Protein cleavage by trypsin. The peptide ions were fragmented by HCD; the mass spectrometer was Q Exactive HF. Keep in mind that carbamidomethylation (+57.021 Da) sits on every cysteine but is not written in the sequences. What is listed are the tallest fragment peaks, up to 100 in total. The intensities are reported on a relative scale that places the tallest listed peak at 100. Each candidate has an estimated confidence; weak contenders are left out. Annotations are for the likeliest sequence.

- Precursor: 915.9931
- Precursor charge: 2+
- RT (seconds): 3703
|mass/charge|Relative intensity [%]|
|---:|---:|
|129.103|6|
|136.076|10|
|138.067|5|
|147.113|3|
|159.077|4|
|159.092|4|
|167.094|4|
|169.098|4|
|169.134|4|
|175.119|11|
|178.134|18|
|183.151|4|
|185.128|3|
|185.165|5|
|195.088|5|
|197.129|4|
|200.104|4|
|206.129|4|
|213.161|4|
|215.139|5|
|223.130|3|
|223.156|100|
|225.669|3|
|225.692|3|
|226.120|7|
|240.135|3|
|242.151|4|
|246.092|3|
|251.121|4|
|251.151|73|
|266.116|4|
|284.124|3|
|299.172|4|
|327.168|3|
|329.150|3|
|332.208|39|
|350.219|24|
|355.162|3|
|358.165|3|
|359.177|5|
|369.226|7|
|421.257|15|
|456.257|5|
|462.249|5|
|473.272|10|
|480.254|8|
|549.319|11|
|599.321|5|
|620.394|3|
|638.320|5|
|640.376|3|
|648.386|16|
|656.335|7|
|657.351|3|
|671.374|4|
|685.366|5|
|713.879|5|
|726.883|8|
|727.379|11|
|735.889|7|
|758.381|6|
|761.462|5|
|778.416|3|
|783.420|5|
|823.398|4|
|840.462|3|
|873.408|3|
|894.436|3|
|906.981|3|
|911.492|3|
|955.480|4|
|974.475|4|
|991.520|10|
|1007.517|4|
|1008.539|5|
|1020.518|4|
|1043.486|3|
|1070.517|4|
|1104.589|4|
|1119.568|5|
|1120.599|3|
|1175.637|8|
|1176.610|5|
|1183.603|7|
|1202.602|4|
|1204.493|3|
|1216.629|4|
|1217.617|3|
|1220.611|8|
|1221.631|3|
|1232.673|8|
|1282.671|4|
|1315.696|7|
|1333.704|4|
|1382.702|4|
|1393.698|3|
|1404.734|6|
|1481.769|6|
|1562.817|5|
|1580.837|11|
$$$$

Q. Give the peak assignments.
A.
* 462.25 = y5
* 599.32 = y6 +H
* 656.34 = y7 +G
* 727.38 = y8 +A
* 840.46 = y9 +I
* 955.48 = y10 +D
* 1070.52 = y11 +D
* 1183.60 = y12 +I
* 1282.67 = y13 +V
* 1481.77 = y15 +AQ
* 1580.84 = y16 +V
* 251.15 = b2 +HI
* 350.22 = b3 +V
* 421.26 = b4 +A
* 549.32 = b5 +Q
* 648.39 = b6 +V
* 761.46 = b7 +I
* 991.52 = b9 +DD
* 1104.59 = b10 +I
* 1175.64 = b11 +A
* 1232.67 = b12 +G
* 685.37 = b13^2+ +H
* 735.89 = b14^2+ +T
* 159.08 = y2-H2O
* 638.32 = y7-H2O
* 1393.70 = y14-NH3
* 1562.82 = y16-H2O
* 332.21 = b3-H2O
* 974.48 = b9-NH3
* 726.88 = b14-H2O^2+
* 783.42 = b15-H2O^2+
* 223.16 = a2
* 620.39 = a6
* 906.98 = prec-H2O^2+
* 167.09 = int(GH-CO)
* 185.13 = int(IA)
* 185.17 = int(IV-CO)
* 195.09 = int(GH)
* 197.13 = int(TL-H2O)
* 200.10 = int(AQ)
* 213.16 = int(IV)
* 215.14 = int(TL)
* 242.15 = int(IAG)
* 299.17 = int(VAQ)

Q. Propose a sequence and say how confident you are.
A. HIVAQVIDDIAGHTLASA
Confidence: secure

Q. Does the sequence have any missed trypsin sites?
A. No site was missed.